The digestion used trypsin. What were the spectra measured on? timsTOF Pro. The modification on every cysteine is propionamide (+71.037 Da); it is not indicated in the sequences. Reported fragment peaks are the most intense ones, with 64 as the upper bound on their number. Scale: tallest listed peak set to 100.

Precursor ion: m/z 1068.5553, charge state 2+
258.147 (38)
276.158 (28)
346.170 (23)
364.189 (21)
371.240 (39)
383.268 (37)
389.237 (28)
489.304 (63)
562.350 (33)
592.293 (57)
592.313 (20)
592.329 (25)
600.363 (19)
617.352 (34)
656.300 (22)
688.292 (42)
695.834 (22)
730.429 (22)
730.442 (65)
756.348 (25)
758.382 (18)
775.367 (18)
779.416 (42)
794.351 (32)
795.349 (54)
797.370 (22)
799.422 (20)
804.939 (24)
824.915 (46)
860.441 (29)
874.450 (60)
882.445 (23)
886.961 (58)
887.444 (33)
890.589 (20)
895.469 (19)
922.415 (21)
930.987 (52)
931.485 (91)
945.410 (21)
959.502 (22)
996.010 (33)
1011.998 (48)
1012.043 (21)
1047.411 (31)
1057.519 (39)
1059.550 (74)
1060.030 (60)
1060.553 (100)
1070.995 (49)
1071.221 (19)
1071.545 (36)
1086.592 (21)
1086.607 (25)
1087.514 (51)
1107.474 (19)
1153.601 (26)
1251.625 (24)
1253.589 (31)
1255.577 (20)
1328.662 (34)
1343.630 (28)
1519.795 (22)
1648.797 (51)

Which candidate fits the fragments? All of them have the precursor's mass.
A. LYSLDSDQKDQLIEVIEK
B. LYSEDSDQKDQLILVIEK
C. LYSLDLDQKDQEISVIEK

Selected: A, LYSLDSDQKDQLIEVIEK. b and y ions matched in the spectrum: 15 for A, 9 for B and 11 for C.

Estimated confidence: 0.99
Ions assigned: b16²⁺ iso1 = 931.485, precursor-H2O²⁺ = 1059.550, b15²⁺ = 874.450, precursor-NH3²⁺ = 1060.030, y15²⁺ = 886.961, b5 = 592.293, b16²⁺ = 930.987, b14 = 1648.797, y17²⁺ = 1011.998, b14²⁺ = 824.915, y2-H2O = 258.147, y5 = 617.352, b7 = 794.351, y2 = 276.158, y3 = 389.237, y9 = 1086.607, b3-H2O = 346.170, y6 = 730.429, b3 = 364.189, b8 = 922.415